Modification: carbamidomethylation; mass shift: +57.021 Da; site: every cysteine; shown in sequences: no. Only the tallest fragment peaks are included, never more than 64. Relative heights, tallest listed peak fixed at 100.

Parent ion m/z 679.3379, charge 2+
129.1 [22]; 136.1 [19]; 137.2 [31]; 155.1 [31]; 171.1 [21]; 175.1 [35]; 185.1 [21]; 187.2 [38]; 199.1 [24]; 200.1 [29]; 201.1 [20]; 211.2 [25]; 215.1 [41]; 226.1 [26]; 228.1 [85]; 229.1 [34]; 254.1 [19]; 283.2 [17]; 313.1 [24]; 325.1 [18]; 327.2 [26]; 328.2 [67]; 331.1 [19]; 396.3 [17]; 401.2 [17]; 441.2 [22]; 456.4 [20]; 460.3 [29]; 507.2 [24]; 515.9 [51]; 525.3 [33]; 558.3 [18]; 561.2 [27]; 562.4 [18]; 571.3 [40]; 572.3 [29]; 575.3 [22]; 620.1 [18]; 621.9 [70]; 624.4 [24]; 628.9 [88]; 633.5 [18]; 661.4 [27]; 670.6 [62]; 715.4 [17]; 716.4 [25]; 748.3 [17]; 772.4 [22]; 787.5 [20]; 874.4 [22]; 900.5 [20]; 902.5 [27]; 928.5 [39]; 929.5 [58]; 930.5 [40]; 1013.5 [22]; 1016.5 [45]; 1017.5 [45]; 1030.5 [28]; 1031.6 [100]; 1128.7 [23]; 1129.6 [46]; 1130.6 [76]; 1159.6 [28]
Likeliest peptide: TPQEDYVEAAVK(+8.01)
Confidence: 0.99
Modifications: a heavy SILAC label on K12; Chemical formula: C53[13C]6H92N12[15N]2O22; Precursor mass error: -3.0 ppm; Intensity explained: 33%; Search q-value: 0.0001; Organism: Homo sapiens; Residues whose order the peaks leave open: none
Ion assignments:
136.1,immonium Y
137.2,y1-H2O
155.1,y1
171.1,a2
199.1,b2
254.1,y2
325.1,y3
327.2,b3
396.3,y4
456.4,b4
525.3,y5
571.3,b5
624.4,y6
628.9,y11²⁺
670.6,precursor-H2O²⁺
716.4,b6-H2O
787.5,y7
902.5,y8
1013.5,y9-H2O
1031.6,y9
1159.6,y10

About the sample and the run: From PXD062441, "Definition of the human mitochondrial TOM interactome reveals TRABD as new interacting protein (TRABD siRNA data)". Species of origin: Homo sapiens. Sample details: strain: HEK293 Flp-In T-REx; material: whole cell lysate; medium: SILAC DMEM high glucose with 10% dialyzed FBS; time: 72 h after siRNA transfection; silac mix: TRABD siRNA versus non-targeting siRNA. Protein cleavage by trypsin. Fragmentation: HCD; instrument: Orbitrap Ascend. Fragment masses are of low resolution, good to about 0.5 m/z.